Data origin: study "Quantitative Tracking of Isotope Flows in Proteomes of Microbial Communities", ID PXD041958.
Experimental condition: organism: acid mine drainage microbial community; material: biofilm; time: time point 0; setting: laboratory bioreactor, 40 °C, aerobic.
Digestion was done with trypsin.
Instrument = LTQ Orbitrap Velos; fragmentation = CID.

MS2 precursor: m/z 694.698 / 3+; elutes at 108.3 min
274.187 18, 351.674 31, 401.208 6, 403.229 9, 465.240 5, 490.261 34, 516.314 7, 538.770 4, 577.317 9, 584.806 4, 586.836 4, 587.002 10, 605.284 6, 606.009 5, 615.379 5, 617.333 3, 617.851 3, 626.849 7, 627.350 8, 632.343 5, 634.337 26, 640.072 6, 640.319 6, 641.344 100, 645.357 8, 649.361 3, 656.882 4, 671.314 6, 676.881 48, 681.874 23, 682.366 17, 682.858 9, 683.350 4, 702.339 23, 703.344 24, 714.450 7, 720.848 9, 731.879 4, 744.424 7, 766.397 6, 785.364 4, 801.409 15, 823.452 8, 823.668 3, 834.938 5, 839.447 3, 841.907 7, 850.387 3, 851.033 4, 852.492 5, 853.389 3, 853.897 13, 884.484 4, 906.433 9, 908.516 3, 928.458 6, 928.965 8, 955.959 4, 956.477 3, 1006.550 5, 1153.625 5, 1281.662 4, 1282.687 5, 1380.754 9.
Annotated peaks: 274.187 y2 +VR | 403.229 y3 +E | 490.261 y4 +S | 605.284 y5 +D | 702.339 y6 +P | 351.674 y6 2+ | 801.409 y7 +V | 401.208 y7 2+ | 465.240 y8 2+ +Q | 538.770 y9 2+ +F | 928.458 y16 2+ | 1006.550 b9 | 1153.625 b10 +F | 577.317 b10 2+ | 641.344 b11 2+ +Q | 1380.754 b12 +V | 632.343 b11-H2O 2+ | 681.874 b12-H2O 2+ | 682.366 b12-NH3 2+ | 928.965 y16 2+ iso1
First choice: LLSDLVHDLFQVPDSEVR
Reliability: 99%
Other candidates: none
Mods: none
Formula: C93H148N24O30
Intensity explained: 51%
Bonds covered: 9 of 17
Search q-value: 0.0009
Order not shown by the fragments: S3-L9, V17-R18